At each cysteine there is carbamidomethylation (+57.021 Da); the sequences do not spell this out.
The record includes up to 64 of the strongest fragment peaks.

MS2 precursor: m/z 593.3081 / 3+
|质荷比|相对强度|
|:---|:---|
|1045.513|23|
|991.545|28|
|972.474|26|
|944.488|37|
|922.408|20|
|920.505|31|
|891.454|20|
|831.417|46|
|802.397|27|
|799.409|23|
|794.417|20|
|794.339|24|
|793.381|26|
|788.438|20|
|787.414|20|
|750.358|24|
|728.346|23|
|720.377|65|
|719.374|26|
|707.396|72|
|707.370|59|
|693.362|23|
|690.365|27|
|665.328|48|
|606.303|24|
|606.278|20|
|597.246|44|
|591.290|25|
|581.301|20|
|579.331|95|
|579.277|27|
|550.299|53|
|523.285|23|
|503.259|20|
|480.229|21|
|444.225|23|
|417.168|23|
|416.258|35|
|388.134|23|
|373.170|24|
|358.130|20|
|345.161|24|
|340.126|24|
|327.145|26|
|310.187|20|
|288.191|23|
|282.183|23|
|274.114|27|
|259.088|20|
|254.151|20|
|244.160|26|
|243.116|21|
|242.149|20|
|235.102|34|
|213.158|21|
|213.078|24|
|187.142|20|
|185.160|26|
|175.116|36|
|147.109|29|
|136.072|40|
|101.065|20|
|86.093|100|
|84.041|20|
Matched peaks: y1 +R at 175.116, y4 +AAV at 416.258, y5 +Y at 579.331, y6 +Q at 707.396, y8 +NV at 920.505, y9 +A at 991.545, b2 +VL at 213.158, b4 +CA at 444.225, b7 +LTE at 787.414, b9 +AN at 972.474, y6-NH3 at 690.365, y15-NH3++ at 831.417, a9 at 944.488, int. AAV at 242.149, int. LCA at 345.161
Top candidate: VLCALTEANVQYAAVR
Confidence: 99%
Calculated mass: 1776.9193 Da
Matched intensity: 28%
Backbone bonds with an ion: 9 of 15
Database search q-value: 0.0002

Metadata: The material is from Homo sapiens. Deep one-shot shotgun proteome profiling of a human induced pluripotent stem cell line using a two-meter monolithic silica C18 capillary column without prefractionation. Measurements were done in triplicate to build a customized protein database; there are no experimental groups. Recorded for this sample: strain: induced pluripotent stem cell line 606A1, passage 46; material: cell lysate. Protein cleavage by trypsin. Mass spectrometer used: TripleTOF 5600.